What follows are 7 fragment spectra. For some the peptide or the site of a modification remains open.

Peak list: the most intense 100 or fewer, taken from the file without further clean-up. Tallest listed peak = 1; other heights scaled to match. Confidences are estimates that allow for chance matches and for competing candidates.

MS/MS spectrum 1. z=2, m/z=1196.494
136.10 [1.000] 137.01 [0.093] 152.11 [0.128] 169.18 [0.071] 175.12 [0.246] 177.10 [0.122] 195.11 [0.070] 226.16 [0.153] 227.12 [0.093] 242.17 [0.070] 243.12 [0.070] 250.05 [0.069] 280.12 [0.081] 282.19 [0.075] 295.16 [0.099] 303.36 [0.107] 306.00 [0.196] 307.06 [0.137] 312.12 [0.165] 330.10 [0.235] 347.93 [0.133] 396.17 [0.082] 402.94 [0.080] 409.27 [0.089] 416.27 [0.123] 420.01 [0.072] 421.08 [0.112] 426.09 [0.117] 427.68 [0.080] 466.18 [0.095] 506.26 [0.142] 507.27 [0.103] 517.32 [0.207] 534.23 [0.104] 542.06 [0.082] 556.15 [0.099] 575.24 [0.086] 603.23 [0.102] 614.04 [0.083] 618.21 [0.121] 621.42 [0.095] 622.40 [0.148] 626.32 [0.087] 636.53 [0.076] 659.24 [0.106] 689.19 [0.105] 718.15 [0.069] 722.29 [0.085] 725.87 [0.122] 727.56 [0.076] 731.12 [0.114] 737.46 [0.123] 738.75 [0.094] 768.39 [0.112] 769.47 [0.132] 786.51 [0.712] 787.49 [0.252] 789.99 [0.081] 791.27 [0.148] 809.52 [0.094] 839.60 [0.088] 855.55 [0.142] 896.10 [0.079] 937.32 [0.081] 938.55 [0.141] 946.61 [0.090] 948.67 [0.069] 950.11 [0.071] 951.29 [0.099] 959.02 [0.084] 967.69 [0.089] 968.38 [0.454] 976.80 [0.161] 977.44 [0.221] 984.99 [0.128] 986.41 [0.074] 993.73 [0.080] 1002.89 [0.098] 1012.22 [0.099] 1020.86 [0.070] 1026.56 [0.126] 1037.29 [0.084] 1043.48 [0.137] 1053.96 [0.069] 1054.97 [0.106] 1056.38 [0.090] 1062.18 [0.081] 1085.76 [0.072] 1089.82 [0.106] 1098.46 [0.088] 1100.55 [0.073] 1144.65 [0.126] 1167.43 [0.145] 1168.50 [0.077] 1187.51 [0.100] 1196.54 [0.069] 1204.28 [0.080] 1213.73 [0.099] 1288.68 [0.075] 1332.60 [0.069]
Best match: S(+79.97)SSPGAGGGHSTSTSTS(+79.97)PATTLQR
Probability: 35%
Also possible: SSS(+79.97)PGAGGGHSTSTSTS(+79.97)PATTLQR (30%); SS(+79.97)SPGAGGGHSTSTSTS(+79.97)PATTLQR (20%); SSSPGAGGGHS(+79.97)TSTSTS(+79.97)PATTLQR (5%)
The fragments leave the site open.
Source protein: IQ motif and SEC7 domain-containing protein 2 (Iqsec2, Q5DU25); Measured neutral mass: 2390.973 Da
Peak annotations (top candidate): 175.12 (y1), 303.36 (y2), 416.27 (y3), 421.08 (b4-H2O), 517.32 (y4), 618.21 (y5), 768.39 (y7-H2O), 769.47 (y7-NH3), 786.51 (y7), 787.49 (y7 isotope), 855.55 (y8-H3PO4), 968.38 (y20-H2O^2+), 977.44 (y20^2+ or y21-H3PO4^2+), 1043.48 (y10-H3PO4), 1144.65 (y11-H3PO4), 1187.51 (p-H2O^2+), 1332.60 (y13-H3PO4)

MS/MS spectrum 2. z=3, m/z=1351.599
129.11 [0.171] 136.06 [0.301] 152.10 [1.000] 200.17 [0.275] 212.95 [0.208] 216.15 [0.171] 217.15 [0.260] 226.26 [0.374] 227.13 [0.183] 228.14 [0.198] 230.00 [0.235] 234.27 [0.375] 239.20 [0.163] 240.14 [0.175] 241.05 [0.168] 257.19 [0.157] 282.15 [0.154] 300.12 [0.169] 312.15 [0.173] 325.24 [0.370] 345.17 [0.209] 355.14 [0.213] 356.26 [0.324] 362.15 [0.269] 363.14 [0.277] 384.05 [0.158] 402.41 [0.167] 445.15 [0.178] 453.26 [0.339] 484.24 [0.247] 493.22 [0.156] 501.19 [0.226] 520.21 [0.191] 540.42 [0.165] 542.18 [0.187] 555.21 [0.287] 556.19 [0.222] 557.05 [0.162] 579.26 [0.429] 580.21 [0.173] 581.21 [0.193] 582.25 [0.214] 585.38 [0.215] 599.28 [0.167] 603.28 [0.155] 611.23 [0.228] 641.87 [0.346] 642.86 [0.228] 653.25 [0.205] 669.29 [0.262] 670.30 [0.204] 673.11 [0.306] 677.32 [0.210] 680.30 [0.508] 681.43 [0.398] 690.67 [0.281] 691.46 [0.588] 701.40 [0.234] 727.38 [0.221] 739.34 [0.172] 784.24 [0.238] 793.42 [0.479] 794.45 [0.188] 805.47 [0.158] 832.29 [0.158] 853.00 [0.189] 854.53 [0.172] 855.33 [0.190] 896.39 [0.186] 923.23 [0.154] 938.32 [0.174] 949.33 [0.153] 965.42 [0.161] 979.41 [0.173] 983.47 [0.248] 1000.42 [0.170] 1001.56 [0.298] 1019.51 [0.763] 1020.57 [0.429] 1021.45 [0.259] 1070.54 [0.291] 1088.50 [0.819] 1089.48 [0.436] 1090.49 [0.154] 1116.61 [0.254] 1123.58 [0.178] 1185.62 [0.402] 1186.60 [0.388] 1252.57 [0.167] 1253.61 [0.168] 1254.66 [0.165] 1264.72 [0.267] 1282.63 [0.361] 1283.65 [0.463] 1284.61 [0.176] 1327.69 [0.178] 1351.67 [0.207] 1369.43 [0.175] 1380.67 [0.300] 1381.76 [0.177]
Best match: not identified
Measured neutral mass: 4051.775 Da

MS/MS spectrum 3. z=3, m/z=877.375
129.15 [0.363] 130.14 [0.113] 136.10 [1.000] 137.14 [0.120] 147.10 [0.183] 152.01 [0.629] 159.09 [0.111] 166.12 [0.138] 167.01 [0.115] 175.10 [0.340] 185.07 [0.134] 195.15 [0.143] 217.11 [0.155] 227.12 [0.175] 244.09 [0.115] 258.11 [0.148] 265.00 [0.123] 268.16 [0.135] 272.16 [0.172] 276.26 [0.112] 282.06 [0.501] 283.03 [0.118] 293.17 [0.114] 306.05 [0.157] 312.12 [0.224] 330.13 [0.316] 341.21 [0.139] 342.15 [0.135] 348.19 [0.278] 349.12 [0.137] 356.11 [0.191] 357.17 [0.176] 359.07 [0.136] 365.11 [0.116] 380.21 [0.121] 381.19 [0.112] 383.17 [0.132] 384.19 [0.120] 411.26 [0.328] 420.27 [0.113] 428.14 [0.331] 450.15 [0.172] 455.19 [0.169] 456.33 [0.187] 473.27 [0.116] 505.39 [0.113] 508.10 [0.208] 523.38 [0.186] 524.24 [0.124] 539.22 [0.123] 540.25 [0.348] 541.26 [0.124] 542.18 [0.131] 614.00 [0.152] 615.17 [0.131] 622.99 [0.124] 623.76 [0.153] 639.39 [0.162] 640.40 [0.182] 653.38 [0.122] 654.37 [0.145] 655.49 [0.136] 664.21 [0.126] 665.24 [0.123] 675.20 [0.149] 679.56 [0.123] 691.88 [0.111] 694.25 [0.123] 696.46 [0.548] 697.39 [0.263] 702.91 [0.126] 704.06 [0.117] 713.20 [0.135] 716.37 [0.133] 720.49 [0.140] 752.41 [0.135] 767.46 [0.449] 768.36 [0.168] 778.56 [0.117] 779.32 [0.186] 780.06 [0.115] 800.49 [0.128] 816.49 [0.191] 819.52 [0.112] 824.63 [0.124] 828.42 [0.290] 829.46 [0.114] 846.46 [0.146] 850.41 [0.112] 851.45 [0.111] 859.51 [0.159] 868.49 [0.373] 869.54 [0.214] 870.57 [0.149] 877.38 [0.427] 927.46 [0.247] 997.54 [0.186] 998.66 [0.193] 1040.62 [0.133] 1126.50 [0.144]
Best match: unknown
Measured neutral mass: 2629.103 Da

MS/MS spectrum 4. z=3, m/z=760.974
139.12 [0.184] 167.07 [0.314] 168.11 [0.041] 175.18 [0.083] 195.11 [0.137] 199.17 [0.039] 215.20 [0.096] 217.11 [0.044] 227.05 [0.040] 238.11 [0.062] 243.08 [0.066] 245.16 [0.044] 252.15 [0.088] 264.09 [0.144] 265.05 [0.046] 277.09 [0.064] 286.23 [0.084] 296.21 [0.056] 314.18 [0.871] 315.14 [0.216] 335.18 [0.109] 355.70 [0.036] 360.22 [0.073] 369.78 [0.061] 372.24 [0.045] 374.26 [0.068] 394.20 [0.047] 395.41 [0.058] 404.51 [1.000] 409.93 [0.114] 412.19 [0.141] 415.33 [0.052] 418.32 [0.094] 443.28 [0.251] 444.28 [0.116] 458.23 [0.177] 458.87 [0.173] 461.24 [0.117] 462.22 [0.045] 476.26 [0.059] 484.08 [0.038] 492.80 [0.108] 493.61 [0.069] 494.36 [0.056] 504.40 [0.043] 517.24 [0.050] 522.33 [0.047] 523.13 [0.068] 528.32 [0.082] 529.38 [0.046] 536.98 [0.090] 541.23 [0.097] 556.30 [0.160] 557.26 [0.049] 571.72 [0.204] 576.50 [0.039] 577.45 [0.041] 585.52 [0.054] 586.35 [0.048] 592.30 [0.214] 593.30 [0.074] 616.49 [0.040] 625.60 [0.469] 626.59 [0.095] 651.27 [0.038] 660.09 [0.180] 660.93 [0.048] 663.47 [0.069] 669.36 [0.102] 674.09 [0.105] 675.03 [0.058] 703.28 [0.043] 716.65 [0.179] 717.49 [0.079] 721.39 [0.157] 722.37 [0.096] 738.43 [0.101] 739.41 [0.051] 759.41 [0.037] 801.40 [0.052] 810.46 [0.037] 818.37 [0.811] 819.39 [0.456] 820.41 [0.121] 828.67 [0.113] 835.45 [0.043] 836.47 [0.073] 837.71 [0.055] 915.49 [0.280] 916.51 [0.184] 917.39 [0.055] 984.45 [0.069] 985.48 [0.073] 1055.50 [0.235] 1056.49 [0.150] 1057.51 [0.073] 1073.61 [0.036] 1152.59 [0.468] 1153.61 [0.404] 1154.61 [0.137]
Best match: S(+79.97)PFEIIS(+79.97)PPAS(+79.97)PPEMTGQR
Probability: 99%
Also possible: none
Modified residues: phosphorylation on S1, phosphorylation on S7 and phosphorylation on S11; Elemental formula: C90H144N23O38P3S; Calculated monoisotopic mass: 2279.8976 Da; Share of listed intensity explained: 51%; Source protein: Microtubule-associated protein 1A (Map1a, Q9QYR6); Measured neutral mass: 2279.900 Da
Peak annotations: 167.07 (b2-H3PO4), 175.18 (y1), 286.23 (y2-NH3), 314.18 (b3-H3PO4), 360.22 (y3), 394.20 (b3-H2O), 409.93 (y7^2+), 412.19 (b3), 443.28 (b4-H3PO4 or y4-H2O), 458.23 (y8^2+), 461.24 (y4), 462.22 (y4 isotope), 492.80 (y9-H3PO4^2+), 528.32 (y10-H3PO4^2+), 541.23 (b4), 556.30 (b5-H3PO4), 557.26 (b5-H3PO4 isotope), 592.30 (y5), 593.30 (y5 isotope), 625.60 (y12-H3PO4^2+ or y11^2+), 669.36 (b6-H3PO4), 721.39 (y6), 722.37 (y6 isotope), 801.40 (y7-NH3), 818.37 (y7), 819.39 (y7 isotope), 915.49 (y8), 916.51 (y8 isotope), 984.45 (y9-H3PO4), 1055.50 (y10-H3PO4), 1056.49 (y10-H3PO4 isotope), 1152.59 (y11-H3PO4)

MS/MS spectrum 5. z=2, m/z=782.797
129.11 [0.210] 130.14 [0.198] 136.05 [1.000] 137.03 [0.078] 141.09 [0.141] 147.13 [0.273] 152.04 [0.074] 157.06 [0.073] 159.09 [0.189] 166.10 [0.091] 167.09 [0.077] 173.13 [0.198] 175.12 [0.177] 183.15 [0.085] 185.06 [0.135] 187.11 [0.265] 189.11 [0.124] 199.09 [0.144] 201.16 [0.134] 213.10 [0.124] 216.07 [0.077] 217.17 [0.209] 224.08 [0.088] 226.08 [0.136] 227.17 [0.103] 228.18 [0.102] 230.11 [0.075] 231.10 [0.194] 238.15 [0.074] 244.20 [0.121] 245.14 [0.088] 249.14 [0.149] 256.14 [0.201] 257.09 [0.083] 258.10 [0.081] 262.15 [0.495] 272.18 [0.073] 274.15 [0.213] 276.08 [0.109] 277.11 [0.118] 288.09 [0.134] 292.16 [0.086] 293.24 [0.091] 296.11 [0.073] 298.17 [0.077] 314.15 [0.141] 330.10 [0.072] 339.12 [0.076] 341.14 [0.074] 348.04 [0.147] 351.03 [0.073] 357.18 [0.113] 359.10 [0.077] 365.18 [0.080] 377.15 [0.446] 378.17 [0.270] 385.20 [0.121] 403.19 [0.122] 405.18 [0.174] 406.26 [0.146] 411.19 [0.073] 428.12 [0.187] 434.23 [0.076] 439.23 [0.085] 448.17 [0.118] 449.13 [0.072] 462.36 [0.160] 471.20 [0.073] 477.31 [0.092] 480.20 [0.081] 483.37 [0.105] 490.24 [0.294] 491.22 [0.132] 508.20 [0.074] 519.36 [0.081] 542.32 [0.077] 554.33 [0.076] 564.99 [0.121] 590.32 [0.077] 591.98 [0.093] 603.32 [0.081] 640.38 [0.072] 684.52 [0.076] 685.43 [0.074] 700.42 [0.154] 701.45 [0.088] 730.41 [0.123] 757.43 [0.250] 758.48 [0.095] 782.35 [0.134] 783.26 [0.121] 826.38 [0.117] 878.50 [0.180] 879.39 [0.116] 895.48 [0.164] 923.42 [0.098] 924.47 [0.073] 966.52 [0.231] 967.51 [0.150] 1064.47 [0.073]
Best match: ADSEAS(+79.97)S(+79.97)GPLLDDK
Probability: 99%
Also possible: none
Modified residues: phosphorylation on S6 and phosphorylation on S7; Elemental formula: C57H95N15O32P2; Calculated monoisotopic mass: 1563.5743 Da; Share of listed intensity explained: 28%; Source protein: SLIT-ROBO Rho GTPase-activating protein 3 (Srgap3, Q812A2); Measured neutral mass: 1563.579 Da
Peak annotations: 129.11 (y1-H2O), 147.13 (y1), 159.09 (a2), 187.11 (b2), 256.14 (b3-H2O), 262.15 (y2), 274.15 (b3), 359.10 (y3-H2O), 377.15 (y3), 385.20 (b4-H2O), 403.19 (b4), 490.24 (y4), 491.22 (y4 isotope), 603.32 (y5), 700.42 (y6), 701.45 (y6 isotope), 757.43 (y7), 758.48 (y7 isotope), 826.38 (y8-H3PO4), 1064.47 (y10-H3PO4)

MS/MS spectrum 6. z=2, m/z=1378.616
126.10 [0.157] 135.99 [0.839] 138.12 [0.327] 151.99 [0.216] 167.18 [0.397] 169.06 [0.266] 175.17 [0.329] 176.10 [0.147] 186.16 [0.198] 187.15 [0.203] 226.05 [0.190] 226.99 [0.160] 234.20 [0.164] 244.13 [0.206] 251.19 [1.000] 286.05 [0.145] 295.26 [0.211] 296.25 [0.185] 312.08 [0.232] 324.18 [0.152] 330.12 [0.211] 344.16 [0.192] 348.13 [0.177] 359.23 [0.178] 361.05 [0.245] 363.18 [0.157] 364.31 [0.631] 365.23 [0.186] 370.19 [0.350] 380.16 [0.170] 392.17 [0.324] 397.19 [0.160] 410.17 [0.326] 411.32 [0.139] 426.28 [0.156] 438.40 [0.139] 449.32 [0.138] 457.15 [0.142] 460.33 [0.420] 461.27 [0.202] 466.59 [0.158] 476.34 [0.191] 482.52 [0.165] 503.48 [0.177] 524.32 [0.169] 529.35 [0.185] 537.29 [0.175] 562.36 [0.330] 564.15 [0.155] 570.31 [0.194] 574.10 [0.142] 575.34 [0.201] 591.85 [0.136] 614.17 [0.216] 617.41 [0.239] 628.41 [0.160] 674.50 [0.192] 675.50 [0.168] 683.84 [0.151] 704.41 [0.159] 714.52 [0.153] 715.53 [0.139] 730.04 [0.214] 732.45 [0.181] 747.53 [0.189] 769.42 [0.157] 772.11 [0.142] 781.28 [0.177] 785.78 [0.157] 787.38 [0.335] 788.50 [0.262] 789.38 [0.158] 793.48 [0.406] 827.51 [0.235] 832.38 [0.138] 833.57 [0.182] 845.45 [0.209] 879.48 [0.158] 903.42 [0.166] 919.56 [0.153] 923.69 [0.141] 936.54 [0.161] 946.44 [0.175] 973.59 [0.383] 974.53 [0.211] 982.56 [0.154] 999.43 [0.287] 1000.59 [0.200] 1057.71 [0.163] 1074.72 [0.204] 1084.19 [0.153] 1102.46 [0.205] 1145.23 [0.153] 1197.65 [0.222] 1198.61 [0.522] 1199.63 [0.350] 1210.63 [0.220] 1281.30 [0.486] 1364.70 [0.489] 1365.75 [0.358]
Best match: LHLES(+79.97)PQPSPQPS(+79.97)PQGAGNVDVWR
Probability: 75%
Also possible: LHLES(+79.97)PQPS(+79.97)PQPSPQGAGNVDVWR (20%); LHLESPQPS(+79.97)PQPS(+79.97)PQGAGNVDVWR (5%)
The fragments leave the site open.
Source protein: Cdc42 effector protein 2 (Cdc42ep2, Q8JZX9); Measured neutral mass: 2755.217 Da
Peak annotations (top candidate): 175.17 (y1), 251.19 (b2), 364.31 (b3), 365.23 (b3 isotope), 460.33 (y3), 562.36 (b5-H3PO4), 575.34 (y4), 674.50 (y5), 787.38 (b7-H3PO4), 788.50 (y6), 789.38 (y6 isotope), 827.51 (y7-H2O), 845.45 (y7), 973.59 (y9), 974.53 (y9 isotope), 982.56 (b8), 1198.61 (y11), 1199.63 (y11 isotope), 1364.70 (y13-H3PO4)

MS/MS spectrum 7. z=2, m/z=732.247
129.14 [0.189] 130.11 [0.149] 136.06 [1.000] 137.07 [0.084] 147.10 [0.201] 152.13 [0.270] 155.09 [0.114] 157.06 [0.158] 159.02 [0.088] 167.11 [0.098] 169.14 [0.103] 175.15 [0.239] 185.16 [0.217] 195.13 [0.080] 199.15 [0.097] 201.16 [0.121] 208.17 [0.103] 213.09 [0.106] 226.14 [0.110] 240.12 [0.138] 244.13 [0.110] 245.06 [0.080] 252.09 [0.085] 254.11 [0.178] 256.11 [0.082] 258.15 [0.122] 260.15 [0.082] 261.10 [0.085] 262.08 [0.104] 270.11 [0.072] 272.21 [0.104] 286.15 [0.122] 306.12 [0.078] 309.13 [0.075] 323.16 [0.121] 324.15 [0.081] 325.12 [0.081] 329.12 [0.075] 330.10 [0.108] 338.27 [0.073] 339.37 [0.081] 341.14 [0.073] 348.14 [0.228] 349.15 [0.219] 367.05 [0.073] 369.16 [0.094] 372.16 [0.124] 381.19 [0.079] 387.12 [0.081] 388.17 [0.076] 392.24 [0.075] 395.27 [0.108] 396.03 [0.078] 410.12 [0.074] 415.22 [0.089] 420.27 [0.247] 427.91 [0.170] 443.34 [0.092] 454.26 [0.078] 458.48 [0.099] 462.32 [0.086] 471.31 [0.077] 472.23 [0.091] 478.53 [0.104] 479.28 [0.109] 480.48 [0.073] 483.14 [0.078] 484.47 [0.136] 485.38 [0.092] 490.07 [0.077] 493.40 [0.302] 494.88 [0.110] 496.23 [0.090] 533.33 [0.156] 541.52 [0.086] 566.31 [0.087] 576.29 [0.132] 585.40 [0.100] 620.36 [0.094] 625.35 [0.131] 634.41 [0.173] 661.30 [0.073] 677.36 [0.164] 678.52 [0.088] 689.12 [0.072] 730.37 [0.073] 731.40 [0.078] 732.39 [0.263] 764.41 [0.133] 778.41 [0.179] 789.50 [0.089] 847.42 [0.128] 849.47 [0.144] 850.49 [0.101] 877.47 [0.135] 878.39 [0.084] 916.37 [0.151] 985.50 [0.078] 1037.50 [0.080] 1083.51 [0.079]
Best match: S(+79.97)PSS(+79.97)S(+79.97)TGSIASSR
Probability: 50%
Also possible: SPS(+79.97)S(+79.97)S(+79.97)TGSIASSR (20%); S(+79.97)PS(+79.97)SS(+79.97)TGSIASSR (15%); anything else (15%)
The fragments leave the site open.
Measured neutral mass: 1462.479 Da
Peak annotations (top candidate): 167.11 (b2-H3PO4), 175.15 (y1), 244.13 (y2-H2O), 254.11 (b3-H3PO4), 262.08 (y2), 339.37 (y7^2+), 349.15 (y3), 420.27 (y4), 533.33 (y5), 620.36 (y6), 677.36 (y7), 678.52 (y7 isotope), 689.12 (b6-H3PO4), 778.41 (y8), 847.42 (y9-H3PO4)

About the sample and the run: Sample from Mus musculus. Measurements were performed with Orbitrap Fusion Lumos as the instrument. MS2 resolution: low (0.5 m/z tolerance).